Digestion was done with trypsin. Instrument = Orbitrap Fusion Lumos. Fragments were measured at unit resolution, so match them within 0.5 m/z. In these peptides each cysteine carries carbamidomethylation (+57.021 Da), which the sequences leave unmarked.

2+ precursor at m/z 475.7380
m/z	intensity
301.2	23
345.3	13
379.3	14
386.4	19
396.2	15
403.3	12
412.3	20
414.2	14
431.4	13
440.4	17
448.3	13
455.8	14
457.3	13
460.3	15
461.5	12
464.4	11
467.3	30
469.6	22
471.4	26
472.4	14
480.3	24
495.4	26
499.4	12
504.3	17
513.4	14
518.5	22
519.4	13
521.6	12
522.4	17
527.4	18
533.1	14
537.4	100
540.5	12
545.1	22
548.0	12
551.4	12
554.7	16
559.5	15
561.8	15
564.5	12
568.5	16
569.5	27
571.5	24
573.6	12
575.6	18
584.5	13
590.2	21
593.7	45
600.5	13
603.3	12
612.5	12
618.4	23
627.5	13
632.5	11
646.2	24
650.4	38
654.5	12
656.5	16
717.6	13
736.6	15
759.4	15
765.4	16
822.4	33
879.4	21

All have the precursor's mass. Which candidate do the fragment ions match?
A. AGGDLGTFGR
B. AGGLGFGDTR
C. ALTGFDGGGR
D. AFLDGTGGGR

A, namely AGGDLGTFGR.

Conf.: firm, 99%
Fragment assignments:
* 537.4 = y5
* 650.4 = y6
* 822.4 = y8
* 480.3 = y4
* 301.2 = b4
* 879.4 = y9
* 765.4 = y7
* 414.2 = b5
* 379.3 = y3